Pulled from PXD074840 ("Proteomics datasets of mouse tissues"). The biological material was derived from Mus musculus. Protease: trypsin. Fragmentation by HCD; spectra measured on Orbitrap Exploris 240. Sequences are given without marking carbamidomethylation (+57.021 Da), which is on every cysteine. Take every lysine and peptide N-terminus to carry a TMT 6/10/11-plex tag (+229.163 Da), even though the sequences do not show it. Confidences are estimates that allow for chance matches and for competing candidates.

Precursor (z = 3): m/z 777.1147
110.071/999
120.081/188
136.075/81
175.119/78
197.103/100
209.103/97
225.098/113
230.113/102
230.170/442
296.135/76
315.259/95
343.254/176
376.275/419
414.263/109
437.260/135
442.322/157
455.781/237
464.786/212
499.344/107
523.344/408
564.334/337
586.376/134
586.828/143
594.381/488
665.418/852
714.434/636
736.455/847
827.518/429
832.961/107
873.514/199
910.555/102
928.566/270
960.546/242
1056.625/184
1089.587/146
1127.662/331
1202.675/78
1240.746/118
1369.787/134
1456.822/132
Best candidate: LVGSQLTQALESHAAAFK
Confidence: 0.99
Also possible: none
Mods: only the fixed ones
Chemical formula: C99[13C]8H175N25[15N]2O30
Error: +0.7 ppm
Source protein: Mannosyl-oligosaccharide glucosidase (Mogs, Q80UM7)
Organism: Mus musculus
Residues the ladder does not order: none
Identified fragments: y1 at 376.275 | y2 at 523.344 | y3 at 594.381 | y4 at 665.418 | y5 at 736.455 | y6 at 873.514 | y6^2 at 437.260 | y7 at 960.546 | y8 at 1089.587 | y9 at 1202.675 | b1 at 343.254 | b2 at 442.322 | b3 at 499.344 | b4 at 586.376 | b5 at 714.434 | b6 at 827.518 | b7 at 928.566 | b8 at 1056.625 | b9 at 1127.662 | b10 at 1240.746 | b11 at 1369.787 | b12 at 1456.822 | b14^2 at 832.961 | b7-18 at 910.555 | a1 at 315.259 | SH-28 internal at 197.103 | HA internal at 209.103 | SH internal at 225.098 | TQ internal at 230.113 | SHA internal at 296.135 | H immonium at 110.071 | F immonium at 120.081 | cleaved tag at 230.170